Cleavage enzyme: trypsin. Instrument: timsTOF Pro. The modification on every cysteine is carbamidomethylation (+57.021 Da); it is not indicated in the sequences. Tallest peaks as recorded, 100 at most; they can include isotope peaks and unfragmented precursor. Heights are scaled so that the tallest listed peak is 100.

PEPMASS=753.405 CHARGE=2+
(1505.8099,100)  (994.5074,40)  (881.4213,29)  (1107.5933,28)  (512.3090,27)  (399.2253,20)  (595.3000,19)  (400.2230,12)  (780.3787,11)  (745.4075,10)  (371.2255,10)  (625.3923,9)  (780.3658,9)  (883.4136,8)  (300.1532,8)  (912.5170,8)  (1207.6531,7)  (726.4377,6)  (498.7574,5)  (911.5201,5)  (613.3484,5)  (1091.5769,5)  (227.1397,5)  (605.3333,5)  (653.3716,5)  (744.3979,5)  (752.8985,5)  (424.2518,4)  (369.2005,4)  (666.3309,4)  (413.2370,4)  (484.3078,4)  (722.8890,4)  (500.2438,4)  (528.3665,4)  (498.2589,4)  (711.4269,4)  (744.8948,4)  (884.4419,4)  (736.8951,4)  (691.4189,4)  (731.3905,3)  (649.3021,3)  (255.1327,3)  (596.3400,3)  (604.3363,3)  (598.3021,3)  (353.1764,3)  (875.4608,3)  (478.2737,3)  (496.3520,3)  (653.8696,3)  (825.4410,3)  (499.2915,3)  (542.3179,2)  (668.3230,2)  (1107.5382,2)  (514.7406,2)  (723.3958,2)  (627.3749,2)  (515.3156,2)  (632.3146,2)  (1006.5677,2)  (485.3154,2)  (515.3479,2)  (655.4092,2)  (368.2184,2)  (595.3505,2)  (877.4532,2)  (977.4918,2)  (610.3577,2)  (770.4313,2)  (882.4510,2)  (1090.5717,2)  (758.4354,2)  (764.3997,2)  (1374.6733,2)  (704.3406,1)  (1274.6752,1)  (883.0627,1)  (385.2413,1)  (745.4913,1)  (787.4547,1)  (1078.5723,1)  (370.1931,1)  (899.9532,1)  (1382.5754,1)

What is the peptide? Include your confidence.
AEVVILTNAPEHGR
Assignment confidence: very high, 99%

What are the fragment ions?
369.2005 = y3, 595.3000 = y5, 666.3309 = y6, 780.3787 = y7, 881.4213 = y8, 994.5074 = y9, 1107.5933 = y10, 653.3716 = y12^2+, 300.1532 = b3, 399.2253 = b4, 512.3090 = b5, 625.3923 = b6, 726.4377 = b7, 911.5201 = b9, 1274.6752 = b12, 649.3021 = y6-17, 977.4918 = y9-17, 1090.5717 = y10-17, 744.3979 = p-18^2+, 1505.8099 = p, 653.8696 = y12^2+ isotope, 744.8948 = p-18^2+ isotope